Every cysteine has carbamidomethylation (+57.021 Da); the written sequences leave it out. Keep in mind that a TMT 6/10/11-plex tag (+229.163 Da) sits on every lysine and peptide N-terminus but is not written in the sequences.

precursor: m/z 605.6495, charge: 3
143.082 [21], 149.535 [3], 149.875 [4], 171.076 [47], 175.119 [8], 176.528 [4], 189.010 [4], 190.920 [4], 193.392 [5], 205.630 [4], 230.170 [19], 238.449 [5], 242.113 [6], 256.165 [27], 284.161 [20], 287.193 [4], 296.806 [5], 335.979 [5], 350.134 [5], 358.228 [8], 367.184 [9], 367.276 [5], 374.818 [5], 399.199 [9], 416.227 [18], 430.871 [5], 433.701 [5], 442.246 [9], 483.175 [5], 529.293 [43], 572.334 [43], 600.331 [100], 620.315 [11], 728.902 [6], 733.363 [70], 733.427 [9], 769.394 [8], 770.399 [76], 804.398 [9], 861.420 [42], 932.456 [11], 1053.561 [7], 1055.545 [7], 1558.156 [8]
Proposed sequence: GANGAP[Oxidation]GIAGAP[Oxidation]GFP[Oxidation]GAR (leaning)
Observed mass: 1813.927 Da
Fragment annotation:
ion	m/z
P[Oxidation]G-CO internal	143.082
P[Oxidation]G internal	171.076
y1	175.119
intact tag	230.170
GAP[Oxidation] internal	242.113
P[Oxidation]GI internal	284.161
b1	287.193
b2	358.228
y7²⁺	367.184
y4-NH3	399.199
y4	416.227
b4	529.293
a5	572.334
b5	600.331
y6	620.315
y7	733.363
b7	770.399
y8	804.398
y9	861.420
y10	932.456

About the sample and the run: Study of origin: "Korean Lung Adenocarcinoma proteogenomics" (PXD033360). In terms of species, the sample is from Homo sapiens. Conditions of this sample: material: lung tissue; clinical group: never-smoker lung adenocarcinoma without EGFR or ALK alteration; extract: tryptic peptides, high-pH reversed-phase fraction, global proteome; fraction: 12. Digestion: trypsin. Data were collected with HCD fragmentation on Q Exactive.